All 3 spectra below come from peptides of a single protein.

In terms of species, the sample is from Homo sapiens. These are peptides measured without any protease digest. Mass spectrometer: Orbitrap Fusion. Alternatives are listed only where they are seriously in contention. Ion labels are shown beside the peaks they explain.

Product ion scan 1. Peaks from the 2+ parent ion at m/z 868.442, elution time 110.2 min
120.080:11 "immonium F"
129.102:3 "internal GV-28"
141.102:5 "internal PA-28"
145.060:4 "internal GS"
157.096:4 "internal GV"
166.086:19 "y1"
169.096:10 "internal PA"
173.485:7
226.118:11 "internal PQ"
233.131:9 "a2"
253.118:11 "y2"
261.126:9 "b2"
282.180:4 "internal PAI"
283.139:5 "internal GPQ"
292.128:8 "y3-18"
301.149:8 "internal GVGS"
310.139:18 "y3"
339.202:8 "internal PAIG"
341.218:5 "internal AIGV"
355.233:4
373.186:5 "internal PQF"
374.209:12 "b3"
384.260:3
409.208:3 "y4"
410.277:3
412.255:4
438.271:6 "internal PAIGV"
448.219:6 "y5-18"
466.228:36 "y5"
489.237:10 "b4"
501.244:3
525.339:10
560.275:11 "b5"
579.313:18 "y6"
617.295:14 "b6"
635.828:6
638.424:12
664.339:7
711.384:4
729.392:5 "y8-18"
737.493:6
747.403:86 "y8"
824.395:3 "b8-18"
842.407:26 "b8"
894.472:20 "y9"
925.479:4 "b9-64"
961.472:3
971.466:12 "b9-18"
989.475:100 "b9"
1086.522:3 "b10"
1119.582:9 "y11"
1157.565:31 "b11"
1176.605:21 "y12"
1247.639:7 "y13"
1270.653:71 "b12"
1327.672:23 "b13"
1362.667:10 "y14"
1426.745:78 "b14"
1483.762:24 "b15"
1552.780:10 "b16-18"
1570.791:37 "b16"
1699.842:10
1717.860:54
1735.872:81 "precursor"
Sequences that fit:
1. M(+15.99)LLDAGPQFPAIGVGSF - high, 99%

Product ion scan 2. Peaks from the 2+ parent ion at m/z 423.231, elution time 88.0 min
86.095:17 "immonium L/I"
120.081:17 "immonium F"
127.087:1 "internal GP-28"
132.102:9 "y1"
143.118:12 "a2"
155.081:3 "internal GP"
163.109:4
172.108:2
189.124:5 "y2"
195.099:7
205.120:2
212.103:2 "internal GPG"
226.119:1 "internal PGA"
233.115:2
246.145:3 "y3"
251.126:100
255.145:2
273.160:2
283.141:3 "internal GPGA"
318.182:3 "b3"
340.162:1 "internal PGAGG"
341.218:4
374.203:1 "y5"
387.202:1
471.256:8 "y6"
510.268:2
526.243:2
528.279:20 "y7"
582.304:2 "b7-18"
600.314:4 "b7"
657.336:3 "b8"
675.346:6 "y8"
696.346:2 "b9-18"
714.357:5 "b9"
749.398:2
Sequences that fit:
1. GLFGPGAGGL - high, 99%

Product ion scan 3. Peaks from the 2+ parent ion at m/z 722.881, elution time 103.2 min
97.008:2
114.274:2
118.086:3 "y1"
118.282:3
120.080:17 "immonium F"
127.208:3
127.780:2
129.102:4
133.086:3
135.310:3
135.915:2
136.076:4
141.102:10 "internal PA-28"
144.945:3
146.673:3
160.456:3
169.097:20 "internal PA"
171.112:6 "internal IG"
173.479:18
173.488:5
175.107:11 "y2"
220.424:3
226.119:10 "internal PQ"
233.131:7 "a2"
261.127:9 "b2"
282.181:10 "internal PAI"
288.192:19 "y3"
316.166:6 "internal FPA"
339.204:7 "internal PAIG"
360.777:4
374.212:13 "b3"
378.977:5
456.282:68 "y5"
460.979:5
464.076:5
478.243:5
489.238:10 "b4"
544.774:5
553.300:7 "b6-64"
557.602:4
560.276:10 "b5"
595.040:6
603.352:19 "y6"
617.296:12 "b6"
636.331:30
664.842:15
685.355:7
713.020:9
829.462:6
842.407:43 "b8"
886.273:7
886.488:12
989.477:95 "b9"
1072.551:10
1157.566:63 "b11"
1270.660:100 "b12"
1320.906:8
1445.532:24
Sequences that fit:
1. M(+15.99)LLDAGPQFPAIGV - high, 99%

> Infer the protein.
Zinc finger protein ZIC 2 (ZIC2, O95409).

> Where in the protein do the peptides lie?
MLLDAGPQFPAIGV (1-14), MLLDAGPQFPAIGVGSF (1-17), GLFGPGAGGL (137-146).

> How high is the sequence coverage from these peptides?
Sequence coverage is 5% (27 of 532 residues).